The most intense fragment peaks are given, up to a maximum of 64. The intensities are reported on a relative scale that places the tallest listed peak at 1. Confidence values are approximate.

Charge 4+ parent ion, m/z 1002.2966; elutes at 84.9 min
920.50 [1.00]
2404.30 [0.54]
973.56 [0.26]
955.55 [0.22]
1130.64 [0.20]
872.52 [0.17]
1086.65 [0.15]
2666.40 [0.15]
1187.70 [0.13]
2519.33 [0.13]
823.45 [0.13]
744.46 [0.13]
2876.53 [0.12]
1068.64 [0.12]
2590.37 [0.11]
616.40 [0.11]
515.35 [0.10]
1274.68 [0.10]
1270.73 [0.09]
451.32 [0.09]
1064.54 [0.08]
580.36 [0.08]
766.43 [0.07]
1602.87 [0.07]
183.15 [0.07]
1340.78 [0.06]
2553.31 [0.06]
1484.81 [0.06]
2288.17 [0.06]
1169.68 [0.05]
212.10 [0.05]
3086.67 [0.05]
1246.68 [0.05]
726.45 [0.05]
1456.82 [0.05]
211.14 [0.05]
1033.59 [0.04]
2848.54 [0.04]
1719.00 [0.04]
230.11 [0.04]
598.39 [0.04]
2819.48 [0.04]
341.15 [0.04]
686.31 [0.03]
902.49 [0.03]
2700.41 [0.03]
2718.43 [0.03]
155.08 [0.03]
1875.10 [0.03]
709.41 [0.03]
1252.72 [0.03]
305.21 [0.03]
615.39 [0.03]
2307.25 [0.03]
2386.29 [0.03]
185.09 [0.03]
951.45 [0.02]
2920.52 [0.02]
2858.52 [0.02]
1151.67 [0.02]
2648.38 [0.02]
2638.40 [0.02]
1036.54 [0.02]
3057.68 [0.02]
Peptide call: (+304.21)-PLTQQTLTTQADPSSEERPPALPLPLPGGEEK(+304.21) (confidence 98%)
Chemical formula: C164[13C]14H291N41[15N]4O58
Theoretical neutral mass: 4005.1556 Da
Matched intensity: 92%
Protein: Synaptotagmin-3 (Syt3, P40748)
Position in protein: 234-265
Observed mass: 4005.157 Da
Fragment ions: 155.08 internal-PG, 183.15 internal-LP-CO, 185.09 internal-PS, 211.14 internal-LP, 212.10 internal-PGG, 230.11 internal-TQ, 305.21 tag ion, 341.15 internal-PGGE, 451.32 y1, 515.35 b2, 580.36 y2, 598.39 b3-H2O, 616.40 b3, 686.31 internal-PSSEER, 709.41 y3, 726.45 b4-H2O, 744.46 b4, 766.43 y4, 823.45 y5, 872.52 b5, 902.49 y6-H2O, 920.50 y6, 955.55 b6-H2O, 973.56 b6, 1033.59 y7, 1068.64 b7-H2O, 1086.65 b7, 1130.64 y8, 1169.68 b8-H2O, 1187.70 b8, 1270.73 b9-H2O, 1340.78 y10, 1602.87 b12, 1719.00 y14, 1875.10 y15, 2288.17 b18, 2307.25 y19, 2386.29 y20-H2O, 2404.30 y20, 2519.33 y21, 2553.31 b21, 2590.37 y22, 2638.40 a22, 2648.38 b22-H2O, 2666.40 b22, 2700.41 y23-H2O, 2718.43 y23, 2819.48 y24, 2848.54 a24, 2858.52 b24-H2O, 2876.53 b24, 2920.52 y25, 3086.67 b26

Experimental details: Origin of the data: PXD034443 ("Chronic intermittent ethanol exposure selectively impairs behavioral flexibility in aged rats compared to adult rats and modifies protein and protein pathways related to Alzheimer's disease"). Organism: Rattus norvegicus. Experimental condition: material: hippocampus; time: aged (70 weeks old at start); tmt mix: ethanol gavage and water gavage rats; fraction: 3. Enzymatic digestion was performed using trypsin. Tandem mass spectra were obtained on Q Exactive HF.